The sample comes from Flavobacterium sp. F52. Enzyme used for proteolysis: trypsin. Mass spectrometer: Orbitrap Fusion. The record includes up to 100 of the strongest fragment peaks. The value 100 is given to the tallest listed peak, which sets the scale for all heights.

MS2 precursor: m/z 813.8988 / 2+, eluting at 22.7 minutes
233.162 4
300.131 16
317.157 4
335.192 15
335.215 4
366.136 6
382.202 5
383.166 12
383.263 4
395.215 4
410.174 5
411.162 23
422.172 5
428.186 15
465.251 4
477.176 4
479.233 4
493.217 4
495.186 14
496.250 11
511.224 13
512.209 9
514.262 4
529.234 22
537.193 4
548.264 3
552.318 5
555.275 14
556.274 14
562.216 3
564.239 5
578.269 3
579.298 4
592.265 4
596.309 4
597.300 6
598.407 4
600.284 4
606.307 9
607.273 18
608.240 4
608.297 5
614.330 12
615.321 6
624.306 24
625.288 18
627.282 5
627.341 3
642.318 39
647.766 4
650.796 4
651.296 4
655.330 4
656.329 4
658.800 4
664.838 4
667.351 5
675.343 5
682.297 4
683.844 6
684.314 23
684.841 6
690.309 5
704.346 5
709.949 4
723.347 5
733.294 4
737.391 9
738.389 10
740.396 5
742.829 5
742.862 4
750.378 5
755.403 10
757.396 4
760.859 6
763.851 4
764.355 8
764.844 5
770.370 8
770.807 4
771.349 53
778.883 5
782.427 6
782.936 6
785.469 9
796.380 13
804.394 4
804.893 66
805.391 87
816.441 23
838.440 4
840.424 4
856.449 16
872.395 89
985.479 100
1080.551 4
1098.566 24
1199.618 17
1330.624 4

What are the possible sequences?
  AGNGQTILTSEGYSTK (99%)

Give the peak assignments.
- y(3), 335.19
- y(5), 555.28
- y(6), 684.31
- y(7), 771.35
- y(8), 872.40
- y(9), 985.48
- y(10), 1098.57
- y(11), 1199.62
- b(4), 300.13
- b(5), 428.19
- b(6), 529.23
- b(7), 642.32
- b(8), 755.40
- b(9), 856.45
- y(10)-H2O, 1080.55
- y(12)-H2O++, 655.33
- y(13)-H2O++, 683.84
- b(5)-H2O, 410.17
- b(5)-NH3, 411.16
- b(6)-H2O, 511.22
- b(6)-NH3, 512.21
- b(7)-H2O, 624.31
- b(7)-NH3, 625.29
- b(8)-H2O, 737.39
- b(9)-H2O, 838.44
- precursor-H2O++, 804.89
- precursor-NH3++, 805.39

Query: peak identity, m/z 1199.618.
m/z 1199.618 is labelled y(11), which refers to the last 11 residues (TILTSEGYSTK), charge 1+.

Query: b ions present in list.
b4, b5, b6, b7, b8 and b9.

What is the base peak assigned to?
The ion observed at m/z 985.479 is y(9). It represents the last 9 residues (LTSEGYSTK), charge 1+.